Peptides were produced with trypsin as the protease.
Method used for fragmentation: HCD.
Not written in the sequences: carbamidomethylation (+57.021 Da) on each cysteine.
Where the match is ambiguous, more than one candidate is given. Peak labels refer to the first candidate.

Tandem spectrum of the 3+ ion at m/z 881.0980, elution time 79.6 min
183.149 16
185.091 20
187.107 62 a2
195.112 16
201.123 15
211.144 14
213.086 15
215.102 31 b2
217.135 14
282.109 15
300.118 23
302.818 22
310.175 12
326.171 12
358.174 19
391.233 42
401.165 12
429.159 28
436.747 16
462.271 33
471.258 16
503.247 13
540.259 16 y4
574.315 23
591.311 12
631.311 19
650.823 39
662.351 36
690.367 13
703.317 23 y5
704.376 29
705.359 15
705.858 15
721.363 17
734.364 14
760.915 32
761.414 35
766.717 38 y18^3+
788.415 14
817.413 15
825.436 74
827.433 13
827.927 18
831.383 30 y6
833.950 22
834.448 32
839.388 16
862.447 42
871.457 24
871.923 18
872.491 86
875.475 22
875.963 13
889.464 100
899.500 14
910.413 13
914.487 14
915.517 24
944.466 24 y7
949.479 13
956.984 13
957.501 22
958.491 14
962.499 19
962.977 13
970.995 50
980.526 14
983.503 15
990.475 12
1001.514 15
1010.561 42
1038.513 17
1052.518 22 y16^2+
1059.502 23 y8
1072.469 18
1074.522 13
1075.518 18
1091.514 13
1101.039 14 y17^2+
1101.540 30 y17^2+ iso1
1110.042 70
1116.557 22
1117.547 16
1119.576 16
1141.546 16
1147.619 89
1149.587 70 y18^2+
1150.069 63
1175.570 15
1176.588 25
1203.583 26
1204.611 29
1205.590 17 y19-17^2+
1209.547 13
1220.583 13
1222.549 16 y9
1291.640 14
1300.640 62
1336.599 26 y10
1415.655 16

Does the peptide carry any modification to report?
No modification to report.

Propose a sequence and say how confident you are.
{"DVEPPEHFILKNYDIQYFSMR": "99%"}